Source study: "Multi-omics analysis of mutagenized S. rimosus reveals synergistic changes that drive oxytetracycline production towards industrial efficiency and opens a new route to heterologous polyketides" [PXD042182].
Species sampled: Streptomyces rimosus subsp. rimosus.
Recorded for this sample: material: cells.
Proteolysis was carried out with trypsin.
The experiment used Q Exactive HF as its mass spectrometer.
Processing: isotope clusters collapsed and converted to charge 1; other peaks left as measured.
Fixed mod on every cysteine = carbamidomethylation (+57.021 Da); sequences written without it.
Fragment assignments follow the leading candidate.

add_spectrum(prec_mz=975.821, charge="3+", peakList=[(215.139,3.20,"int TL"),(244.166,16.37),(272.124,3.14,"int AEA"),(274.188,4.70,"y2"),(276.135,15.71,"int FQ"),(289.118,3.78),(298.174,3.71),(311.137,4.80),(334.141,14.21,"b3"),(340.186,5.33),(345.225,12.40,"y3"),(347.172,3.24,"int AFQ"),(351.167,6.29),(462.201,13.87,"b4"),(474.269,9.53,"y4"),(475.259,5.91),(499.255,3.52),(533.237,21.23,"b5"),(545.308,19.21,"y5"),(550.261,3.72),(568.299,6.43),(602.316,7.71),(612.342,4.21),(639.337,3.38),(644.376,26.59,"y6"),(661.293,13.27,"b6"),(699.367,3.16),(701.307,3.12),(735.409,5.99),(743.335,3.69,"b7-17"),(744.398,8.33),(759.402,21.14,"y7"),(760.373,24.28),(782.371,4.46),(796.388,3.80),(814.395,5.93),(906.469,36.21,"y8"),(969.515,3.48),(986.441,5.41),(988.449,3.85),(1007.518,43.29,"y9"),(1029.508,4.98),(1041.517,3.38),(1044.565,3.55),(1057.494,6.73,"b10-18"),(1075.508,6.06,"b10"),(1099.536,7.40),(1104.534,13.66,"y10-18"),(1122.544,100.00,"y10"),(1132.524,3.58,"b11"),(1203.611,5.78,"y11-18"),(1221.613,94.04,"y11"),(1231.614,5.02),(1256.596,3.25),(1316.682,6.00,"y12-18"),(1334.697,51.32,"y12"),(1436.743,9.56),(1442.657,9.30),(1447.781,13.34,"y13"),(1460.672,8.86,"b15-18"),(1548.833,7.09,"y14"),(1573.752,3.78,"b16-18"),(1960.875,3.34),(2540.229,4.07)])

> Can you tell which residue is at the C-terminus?
Arginine [R].

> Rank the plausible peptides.
DAFQAQVDSLGSGTTLLVDTFDVAEAVR
Match confidence: very high

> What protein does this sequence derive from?
Nicotinate phosphoribosyltransferase (pncB1, A0ABY3Z7S7), residues 220 to 247.